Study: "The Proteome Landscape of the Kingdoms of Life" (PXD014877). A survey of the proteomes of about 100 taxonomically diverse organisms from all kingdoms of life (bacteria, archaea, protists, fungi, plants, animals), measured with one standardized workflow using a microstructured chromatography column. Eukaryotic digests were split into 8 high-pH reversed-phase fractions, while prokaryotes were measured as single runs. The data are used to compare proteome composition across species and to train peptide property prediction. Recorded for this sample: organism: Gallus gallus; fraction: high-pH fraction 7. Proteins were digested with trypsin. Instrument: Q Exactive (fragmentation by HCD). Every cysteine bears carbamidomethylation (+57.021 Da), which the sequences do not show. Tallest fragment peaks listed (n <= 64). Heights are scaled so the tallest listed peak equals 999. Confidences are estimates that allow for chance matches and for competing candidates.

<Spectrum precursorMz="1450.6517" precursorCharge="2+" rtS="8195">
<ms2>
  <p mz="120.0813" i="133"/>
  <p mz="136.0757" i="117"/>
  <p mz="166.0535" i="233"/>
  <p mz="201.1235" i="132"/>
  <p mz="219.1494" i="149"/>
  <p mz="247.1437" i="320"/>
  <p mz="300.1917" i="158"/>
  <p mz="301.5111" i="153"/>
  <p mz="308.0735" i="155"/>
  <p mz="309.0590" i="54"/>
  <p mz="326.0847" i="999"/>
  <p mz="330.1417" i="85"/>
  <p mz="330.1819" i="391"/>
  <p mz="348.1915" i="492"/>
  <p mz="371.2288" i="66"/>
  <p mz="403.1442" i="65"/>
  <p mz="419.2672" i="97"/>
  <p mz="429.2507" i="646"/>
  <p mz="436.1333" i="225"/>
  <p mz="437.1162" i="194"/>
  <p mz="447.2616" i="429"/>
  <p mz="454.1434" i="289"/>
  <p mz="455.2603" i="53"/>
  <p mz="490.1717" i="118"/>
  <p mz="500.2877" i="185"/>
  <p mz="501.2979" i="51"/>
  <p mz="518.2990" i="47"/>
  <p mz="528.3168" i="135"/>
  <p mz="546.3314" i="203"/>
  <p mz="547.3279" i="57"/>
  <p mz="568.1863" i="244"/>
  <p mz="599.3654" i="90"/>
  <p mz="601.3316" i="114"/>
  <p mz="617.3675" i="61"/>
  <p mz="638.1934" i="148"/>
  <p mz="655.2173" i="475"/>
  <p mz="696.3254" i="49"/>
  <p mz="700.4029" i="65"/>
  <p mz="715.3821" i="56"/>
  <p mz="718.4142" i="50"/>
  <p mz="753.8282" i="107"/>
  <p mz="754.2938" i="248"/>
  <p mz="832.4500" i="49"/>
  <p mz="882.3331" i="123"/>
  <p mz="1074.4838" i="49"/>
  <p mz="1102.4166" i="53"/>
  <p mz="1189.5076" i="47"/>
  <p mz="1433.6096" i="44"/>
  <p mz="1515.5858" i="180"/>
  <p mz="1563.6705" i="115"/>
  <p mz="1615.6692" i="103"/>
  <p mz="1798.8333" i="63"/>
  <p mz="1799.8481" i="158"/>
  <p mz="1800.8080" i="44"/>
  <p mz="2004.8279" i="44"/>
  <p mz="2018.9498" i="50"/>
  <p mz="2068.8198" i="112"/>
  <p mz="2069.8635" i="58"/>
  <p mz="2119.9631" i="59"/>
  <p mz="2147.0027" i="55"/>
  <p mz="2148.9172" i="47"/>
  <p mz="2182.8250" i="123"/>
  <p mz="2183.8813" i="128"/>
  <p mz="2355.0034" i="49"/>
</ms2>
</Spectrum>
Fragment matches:
166.05	y1 +M(+15.99)
326.08	y2 +C
454.14	y3 +Q
568.19	y4 +N
655.22	y5 +S
754.29	y6 +V
882.33	y7 +Q
1102.42	y9 +GY
1515.59	y12 +HFE
2068.82	y17
2355.00	y21
247.14	b2 +FV
348.19	b3 +T
447.26	b4 +V
546.33	b5 +V
617.37	b6 +A
718.41	b7 +T
832.45	b9 +GG
2018.95	b19
2147.00	b20 +Q
308.07	y2-H2O
436.13	y3-H2O
437.12	y3-NH3
638.19	y5-NH3
330.18	b3-H2O
429.25	b4-H2O
528.32	b5-H2O
599.37	b6-H2O
700.40	b7-H2O
219.15	a2
419.27	a4
201.12	int. VT
300.19	int. VTV
330.14	int. SNQ
371.23	int. TVVA
490.17	int. SNQC
120.08	immonium F
136.08	immonium Y
Leading candidate: FVTVVATGGPDNQVHFEGYQVSNQCM(+15.99) [very high]
Chemical formula: C125H186N34O42S2
Calculated mass: 2899.2905 Da
Mass error: -0.6 ppm
Bond coverage: 16 of 25
Specificity: one end was not made by the enzyme
Residues whose order the peaks leave open: F1-V2, P10-V14, H15-E17, G18-Y19